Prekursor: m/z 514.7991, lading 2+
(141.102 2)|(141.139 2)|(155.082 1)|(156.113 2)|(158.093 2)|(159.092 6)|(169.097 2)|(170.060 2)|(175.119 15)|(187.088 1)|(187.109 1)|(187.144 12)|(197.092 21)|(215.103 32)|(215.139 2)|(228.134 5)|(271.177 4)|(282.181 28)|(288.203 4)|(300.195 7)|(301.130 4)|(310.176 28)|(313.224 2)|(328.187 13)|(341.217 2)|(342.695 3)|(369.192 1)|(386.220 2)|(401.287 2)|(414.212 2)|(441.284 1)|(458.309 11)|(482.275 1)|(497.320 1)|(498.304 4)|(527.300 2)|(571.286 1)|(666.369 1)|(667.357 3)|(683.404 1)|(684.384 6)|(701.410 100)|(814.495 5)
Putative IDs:
* [+42.0106]-ATLWGGLLR (secure, 99%)
Calculated mass: 1027.5815 Da
Mass error: +2.1 ppm
Explained intensity: 85%
Backbone bonds with an ion: 6 of 8
Source protein: Transmembrane protein 9B (TMEM9B, Q9NQ34)
Neutral mass: 1027.584 Da
Ion assignments: 158.093: y1-NH3 | 159.092: immonium W | 175.119: y1 | 187.109: a2 | 187.144: int TL-CO | 197.092: b2-H2O | 215.103: b2 | 215.139: int TL | 228.134: int GGL | 271.177: y2-NH3 | 288.203: y2 | 300.195: a3 | 301.130: int WGG | 310.176: b3-H2O | 328.187: b3 | 341.217: int GGLL | 342.695: y6-NH3^2 | 401.287: y3 | 414.212: int LWGG | 441.284: y4-NH3 | 458.309: y4 | 498.304: y5-NH3 | 571.286: b5 | 684.384: y6-NH3 | 701.410: y6 | 814.495: y7

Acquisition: Biological source: Homo sapiens. Cleavage enzyme: trypsin. Fragmentation was done with HCD.